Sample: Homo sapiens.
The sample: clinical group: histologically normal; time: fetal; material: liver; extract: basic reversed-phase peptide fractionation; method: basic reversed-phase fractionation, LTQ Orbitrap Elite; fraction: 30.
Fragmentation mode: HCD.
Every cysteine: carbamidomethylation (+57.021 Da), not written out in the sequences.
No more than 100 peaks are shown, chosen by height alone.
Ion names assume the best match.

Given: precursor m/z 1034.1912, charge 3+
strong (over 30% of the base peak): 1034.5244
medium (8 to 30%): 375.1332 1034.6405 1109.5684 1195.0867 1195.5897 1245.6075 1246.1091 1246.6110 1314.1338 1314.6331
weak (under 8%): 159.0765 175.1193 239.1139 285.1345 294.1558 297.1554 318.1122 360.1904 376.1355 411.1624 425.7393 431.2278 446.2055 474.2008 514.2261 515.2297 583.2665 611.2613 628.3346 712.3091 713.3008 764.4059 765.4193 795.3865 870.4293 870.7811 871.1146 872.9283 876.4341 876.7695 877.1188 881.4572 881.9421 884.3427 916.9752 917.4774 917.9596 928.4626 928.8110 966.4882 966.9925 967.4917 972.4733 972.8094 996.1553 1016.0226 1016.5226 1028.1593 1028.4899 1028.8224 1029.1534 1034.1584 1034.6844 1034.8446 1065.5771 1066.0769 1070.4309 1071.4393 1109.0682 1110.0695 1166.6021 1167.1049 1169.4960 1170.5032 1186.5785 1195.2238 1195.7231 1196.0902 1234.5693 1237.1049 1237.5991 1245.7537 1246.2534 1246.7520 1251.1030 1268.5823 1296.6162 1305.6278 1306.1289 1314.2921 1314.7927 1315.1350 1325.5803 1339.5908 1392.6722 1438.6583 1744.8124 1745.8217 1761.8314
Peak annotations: a2 = 159.0765; y1 = 175.1193; int(GVH) = 294.1558; int(PAQ) = 297.1554; b3 = 318.1122; b4 = 375.1332; b4 M+1 = 376.1355; int(HTGD) = 411.1624; y6²⁺ = 425.7393; a5 = 446.2055; b5 = 474.2008; a6 = 583.2665; b6 = 611.2613; b7 = 712.3091; y15²⁺ = 881.4572; y16²⁺ = 916.9752; y16²⁺ M+1 = 917.4774; y19²⁺ = 1065.5771; y19²⁺ M+1 = 1066.0769; y21²⁺ = 1166.6021; y21²⁺ M+1 = 1167.1049; b13 = 1268.5823
ID: DAMGVHTGDSVVVAPAQTLSNAEFQMLRR
Confidence in the match: highly likely, 90%
Modified residues: none
Calculated mass: 3099.5230 Da
Mass error: +9.3 ppm
Matched intensity: 16%
Protein's organism: Homo sapiens
Precursor neutral mass: 3099.552 Da
Residues whose order the peaks leave open: D1-M3, D9-S10, P15-E23, F24-R28